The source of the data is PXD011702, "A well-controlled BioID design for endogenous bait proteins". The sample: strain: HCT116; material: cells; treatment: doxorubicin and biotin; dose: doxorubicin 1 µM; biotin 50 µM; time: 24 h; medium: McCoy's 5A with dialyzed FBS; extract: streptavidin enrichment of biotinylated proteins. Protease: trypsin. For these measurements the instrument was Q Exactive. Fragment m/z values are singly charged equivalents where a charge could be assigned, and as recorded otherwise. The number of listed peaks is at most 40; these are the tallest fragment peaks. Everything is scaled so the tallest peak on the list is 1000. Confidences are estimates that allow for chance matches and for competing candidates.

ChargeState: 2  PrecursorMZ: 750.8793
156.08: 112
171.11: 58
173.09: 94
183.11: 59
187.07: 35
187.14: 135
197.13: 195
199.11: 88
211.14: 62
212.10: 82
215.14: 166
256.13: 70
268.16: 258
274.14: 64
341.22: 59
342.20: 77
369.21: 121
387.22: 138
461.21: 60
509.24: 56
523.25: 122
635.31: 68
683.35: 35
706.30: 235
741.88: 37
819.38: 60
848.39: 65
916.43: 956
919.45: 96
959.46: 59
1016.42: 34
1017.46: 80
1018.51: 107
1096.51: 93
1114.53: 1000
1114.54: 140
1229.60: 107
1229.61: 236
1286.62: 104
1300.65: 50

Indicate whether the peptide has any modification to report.
None.

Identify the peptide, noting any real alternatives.
1. LTATPTPLGGMTGFH: 0.99

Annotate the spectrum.
y_1 156.08
y_4 461.21
y_7 706.30
y_8 819.38
y_9 916.43
y_10(2+) 509.24
y_11 1114.54
y_13 1286.62
b_2 215.14
b_4 387.22
y_11-18 1096.51
b_2-18 197.13
b_3-18 268.16
b_4-18 369.21
a_2 187.14
precursor-18(2+) 741.88
LG internal 171.11
TA internal 173.09
TP internal 199.11
PL internal 211.14
TAT-18 internal 256.13
TAT internal 274.14

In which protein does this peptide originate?
Splicing factor 3B subunit 1 (SF3B1, O75533), residues 431 to 445.

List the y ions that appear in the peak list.
y1, y4, y7, y8, y9, y10, y11 and y13.